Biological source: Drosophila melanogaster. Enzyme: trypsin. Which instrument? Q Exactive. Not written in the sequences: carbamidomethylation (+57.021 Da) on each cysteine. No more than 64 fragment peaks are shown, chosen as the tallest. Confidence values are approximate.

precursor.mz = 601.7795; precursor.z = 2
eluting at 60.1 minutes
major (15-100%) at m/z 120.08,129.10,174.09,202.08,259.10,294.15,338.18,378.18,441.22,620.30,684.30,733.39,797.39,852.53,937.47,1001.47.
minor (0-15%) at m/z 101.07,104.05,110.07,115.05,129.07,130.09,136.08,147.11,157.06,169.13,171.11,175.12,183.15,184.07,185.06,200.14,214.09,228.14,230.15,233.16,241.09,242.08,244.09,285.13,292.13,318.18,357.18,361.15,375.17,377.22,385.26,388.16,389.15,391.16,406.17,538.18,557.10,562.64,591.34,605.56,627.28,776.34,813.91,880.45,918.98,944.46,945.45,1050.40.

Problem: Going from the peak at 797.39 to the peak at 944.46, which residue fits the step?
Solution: A difference of 147.07 is observed; it matches phenylalanine (F), residue mass 147.07.

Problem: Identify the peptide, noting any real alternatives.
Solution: NSGFLGGEFM(ox)K (confidence 0.99)

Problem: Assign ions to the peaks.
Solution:
y1: 147.11
y2: 294.15
y3: 441.22
y5: 627.28
y6: 684.30
y7: 797.39
y8: 944.46
y9: 1001.47
b2: 202.08
b3: 259.10
b4: 406.17
y1-18: 129.10
y1-17: 130.09
y2-64: 230.15
y3-64: 377.22
y6-64: 620.30
y7-64: 733.39
b2-18: 184.07
b2-17: 185.06
b3-18: 241.09
b3-17: 242.08
b4-18: 388.16
b4-17: 389.15
a2: 174.09
a4: 378.18
int. GG: 115.05
int. LG: 171.11
int. LGG: 228.14
int. GGE: 244.09
int. SGF: 292.13
int. GFL: 318.18
int. LGGE: 357.18
int. GGEF: 391.16
imm M: 104.05
imm F: 120.08